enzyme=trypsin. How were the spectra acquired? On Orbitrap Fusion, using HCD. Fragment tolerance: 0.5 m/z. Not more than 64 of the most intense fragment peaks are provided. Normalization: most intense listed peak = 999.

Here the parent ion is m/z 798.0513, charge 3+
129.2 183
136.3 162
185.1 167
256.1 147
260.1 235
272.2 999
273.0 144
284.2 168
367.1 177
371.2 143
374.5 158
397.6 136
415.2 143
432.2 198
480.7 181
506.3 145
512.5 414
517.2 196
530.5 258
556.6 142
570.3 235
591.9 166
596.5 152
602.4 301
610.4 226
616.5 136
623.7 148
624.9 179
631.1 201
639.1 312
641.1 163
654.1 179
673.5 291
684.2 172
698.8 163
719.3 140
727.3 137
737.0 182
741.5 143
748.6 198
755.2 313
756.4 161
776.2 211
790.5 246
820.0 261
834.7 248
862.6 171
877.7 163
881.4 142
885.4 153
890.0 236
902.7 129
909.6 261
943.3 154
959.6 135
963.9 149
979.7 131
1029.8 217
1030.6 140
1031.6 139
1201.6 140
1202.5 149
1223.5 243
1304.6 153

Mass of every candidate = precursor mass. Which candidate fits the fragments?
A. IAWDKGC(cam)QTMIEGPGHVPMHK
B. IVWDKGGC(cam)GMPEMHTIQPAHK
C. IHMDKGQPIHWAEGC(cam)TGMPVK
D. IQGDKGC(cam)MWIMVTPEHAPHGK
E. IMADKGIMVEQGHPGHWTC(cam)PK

The answer is A, IAWDKGC(cam)QTMIEGPGHVPMHK. Matches (b and y ions) = 16 for A, 5 for B, 2 for C, 2 for D and 6 for E.

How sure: secure
Fragment annotation:
y(2) 284.2
y(3) 415.2
y(4) 512.5
y(6) 748.6
y(8) 902.7
y(11) 1201.6
y(16)(2+) 890.0
b(2) 185.1
b(3) 371.2
b(11) 1304.6
y(1)-H2O 129.2
y(8)-NH3 885.4
b(10)(2+) or b(5)-H2O 596.5
b(13)-H2O(2+) or y(19)(3+) 737.0
y(9) or b(8) 959.6